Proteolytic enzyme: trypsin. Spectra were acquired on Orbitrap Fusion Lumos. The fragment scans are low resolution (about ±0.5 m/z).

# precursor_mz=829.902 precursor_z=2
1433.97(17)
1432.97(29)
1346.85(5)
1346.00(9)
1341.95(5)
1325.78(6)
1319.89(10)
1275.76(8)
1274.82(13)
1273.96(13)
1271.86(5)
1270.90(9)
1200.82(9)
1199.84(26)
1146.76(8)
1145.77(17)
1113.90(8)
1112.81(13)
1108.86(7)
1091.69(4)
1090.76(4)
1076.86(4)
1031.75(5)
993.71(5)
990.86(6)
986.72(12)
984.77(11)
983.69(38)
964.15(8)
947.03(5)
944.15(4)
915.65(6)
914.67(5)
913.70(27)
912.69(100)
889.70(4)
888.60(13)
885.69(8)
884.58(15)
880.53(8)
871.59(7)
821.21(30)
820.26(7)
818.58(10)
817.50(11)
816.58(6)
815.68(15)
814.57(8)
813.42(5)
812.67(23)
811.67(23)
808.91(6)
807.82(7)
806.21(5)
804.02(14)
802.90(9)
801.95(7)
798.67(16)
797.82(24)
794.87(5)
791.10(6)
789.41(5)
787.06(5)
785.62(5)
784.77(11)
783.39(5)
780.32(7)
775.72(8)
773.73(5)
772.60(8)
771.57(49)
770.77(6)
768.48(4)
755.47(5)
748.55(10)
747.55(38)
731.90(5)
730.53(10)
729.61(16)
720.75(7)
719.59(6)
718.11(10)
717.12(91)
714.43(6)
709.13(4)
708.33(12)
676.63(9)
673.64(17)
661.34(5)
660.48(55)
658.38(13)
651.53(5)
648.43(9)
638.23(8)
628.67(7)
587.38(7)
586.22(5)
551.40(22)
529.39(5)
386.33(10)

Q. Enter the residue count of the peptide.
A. Residue count: 15.

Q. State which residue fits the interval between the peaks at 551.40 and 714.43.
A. The gap comes to 163.03. The residue that fits is tyrosine (Y), residue mass 163.06.

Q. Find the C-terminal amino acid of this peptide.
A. K, that is, lysine.

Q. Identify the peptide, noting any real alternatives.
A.
* IISAENM[Oxidation]IGYSETSK - 0.99

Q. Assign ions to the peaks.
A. 386.33: y7²⁺, 551.40: y5, 628.67: b6, 638.23: y11²⁺, 673.64: y12²⁺, 714.43: y6, 717.12: y13²⁺, 771.57: y7, 772.60: y7+i, 775.72: b7, 821.21: prec-H2O²⁺, 871.59: b8-NH3, 884.58: y8, 885.69: y8+i, 888.60: b8, 889.70: b8+i, 1031.75: y9, 1090.76: b10-H2O, 1108.86: b10, 1145.77: y10, 1146.76: y10+i, 1274.82: y11, 1275.76: y11+i, 1346.00: y12, 1346.85: y12+i, 1432.97: y13, 1433.97: y13+i

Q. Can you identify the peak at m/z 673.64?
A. Peak m/z 673.64 -> y12²⁺: the last 12 residues (AENMIGYSETSK), charge 2+.

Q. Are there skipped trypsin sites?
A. Count: 0.

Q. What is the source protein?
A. Vesicle-fusing ATPase (SELMODRAFT_236078, D8T4T8), residues 555 to 569 (shared; other genes: 1).